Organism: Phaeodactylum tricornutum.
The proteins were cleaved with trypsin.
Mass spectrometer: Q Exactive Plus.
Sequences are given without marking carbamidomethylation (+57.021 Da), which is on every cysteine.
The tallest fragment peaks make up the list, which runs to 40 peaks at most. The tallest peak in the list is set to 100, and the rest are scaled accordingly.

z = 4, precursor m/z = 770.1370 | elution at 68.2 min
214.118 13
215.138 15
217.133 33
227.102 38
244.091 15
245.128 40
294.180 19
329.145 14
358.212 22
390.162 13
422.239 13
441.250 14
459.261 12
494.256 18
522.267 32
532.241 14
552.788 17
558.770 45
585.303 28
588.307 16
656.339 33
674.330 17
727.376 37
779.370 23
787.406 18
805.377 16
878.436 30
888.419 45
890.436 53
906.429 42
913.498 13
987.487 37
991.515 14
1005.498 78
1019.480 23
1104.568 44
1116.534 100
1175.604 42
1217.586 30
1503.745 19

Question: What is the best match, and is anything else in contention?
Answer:
1. AALEHPDATVVAVNDPFLTPEYAAYQFK (almost certain, 99%)

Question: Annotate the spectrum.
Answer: [(214.118, "internal VN"), (215.138, "internal LT"), (217.133, "internal PF-CO"), (227.102, "internal PE"), (245.128, "internal PF"), (294.180, "y2"), (329.145, "internal VND"), (358.212, "internal PFL"), (390.162, "internal PEY"), (422.239, "y3"), (459.261, "internal PFLT"), (522.267, "b5"), (532.241, "internal PEYAA"), (552.788, "b11++"), (558.770, "y9++"), (585.303, "y4"), (588.307, "b12++"), (656.339, "y5"), (727.376, "y6"), (805.377, "b8"), (878.436, "a9"), (888.419, "b9-H2O"), (890.436, "y7"), (906.429, "b9"), (987.487, "y17++"), (1005.498, "b10"), (1019.480, "y8"), (1104.568, "b11"), (1116.534, "y9"), (1175.604, "b12"), (1217.586, "y10"), (1503.745, "b15")]

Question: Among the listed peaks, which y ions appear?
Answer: y2, y3, y4, y5, y6, y7, y8, y9, y10 and y17.